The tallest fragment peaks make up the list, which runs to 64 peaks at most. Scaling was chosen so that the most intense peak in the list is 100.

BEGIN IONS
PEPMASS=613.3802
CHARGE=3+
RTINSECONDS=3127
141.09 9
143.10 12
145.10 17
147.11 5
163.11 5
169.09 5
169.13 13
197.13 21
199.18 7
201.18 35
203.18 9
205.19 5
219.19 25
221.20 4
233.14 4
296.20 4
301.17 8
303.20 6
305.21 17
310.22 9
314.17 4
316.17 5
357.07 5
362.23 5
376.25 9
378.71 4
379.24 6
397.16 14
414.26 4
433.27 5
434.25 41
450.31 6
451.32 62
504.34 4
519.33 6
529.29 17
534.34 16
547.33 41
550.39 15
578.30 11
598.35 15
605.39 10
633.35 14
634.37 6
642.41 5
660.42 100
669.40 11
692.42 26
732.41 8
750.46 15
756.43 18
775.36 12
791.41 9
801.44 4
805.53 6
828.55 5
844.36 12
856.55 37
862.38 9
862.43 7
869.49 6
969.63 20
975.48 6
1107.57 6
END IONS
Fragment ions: y_1 at 451.32 | y_2 at 598.35 | y_3 at 669.40 | y_4 at 756.43 | y_4++ at 378.71 | y_5 at 869.49 | b_1 at 434.25 | b_2 at 547.33 | b_3 at 660.42 | b_5 at 856.55 | b_6 at 969.63 | y_3-CH4SO at 605.39 | y_4-CH4SO at 692.42 | b_3-H2O at 642.41 | int PV-CO at 169.13 | int PV at 197.13
Putative IDs:
1) (+304.21)-ELLPVLISAM(+15.99)K(+304.21) (prob. 99%)
Precursor error: -1.1 ppm
Share of listed intensity explained: 49%
Bond coverage: 9 of 10
Organism: Homo sapiens
Neutral mass: 1837.119 Da
Residues the ladder does not order: P4-V5

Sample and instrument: Species sampled: Homo sapiens. Conditions of this sample: strain: Calu-3; material: cells. Peptides were generated by digestion with trypsin. The mass spectrometer was TripleTOF 5600.